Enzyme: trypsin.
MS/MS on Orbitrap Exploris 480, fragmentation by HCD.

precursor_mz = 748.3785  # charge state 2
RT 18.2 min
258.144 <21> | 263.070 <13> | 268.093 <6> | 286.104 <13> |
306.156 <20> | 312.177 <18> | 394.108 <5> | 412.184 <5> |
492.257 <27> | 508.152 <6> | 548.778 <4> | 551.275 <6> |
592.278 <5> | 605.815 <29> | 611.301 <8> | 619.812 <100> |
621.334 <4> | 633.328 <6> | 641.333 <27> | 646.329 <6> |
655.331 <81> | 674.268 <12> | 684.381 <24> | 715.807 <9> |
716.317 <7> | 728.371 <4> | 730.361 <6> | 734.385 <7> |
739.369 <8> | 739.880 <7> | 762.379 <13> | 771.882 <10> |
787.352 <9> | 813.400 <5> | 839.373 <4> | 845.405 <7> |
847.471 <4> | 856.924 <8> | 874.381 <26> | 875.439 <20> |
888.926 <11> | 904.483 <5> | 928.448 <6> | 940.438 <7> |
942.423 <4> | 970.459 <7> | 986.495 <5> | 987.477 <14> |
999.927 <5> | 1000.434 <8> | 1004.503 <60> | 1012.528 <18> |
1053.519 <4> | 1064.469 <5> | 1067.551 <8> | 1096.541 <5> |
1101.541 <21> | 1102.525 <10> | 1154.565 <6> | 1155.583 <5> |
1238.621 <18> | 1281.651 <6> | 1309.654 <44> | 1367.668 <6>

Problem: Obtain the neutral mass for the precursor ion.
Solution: Computed: 1494.742 Da. Method: (m/z − 1.00728) × 2.

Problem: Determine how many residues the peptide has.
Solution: A total of 14 residues.

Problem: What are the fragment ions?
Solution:
mz,ion
619.812,b11²⁺
655.331,b12²⁺
1004.503,b9
1309.654,b12
492.257,y5
258.144,y3
1101.541,b10
306.156,PHA internal
1238.621,b11
987.477,b9-NH3
762.379,b7
611.301,b11-NH3²⁺
1067.551,y10
739.369,prec-H2O²⁺
739.880,prec-NH3²⁺
734.385,y7
1281.651,a12
646.329,b12-H2O²⁺
1367.668,y13
551.275,b10²⁺
904.483,y9
986.495,b9-H2O
592.278,b5
412.184,b4-NH3
847.471,y8

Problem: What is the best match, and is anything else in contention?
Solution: KDGQYGLIEPHAPA
Match probability: 99%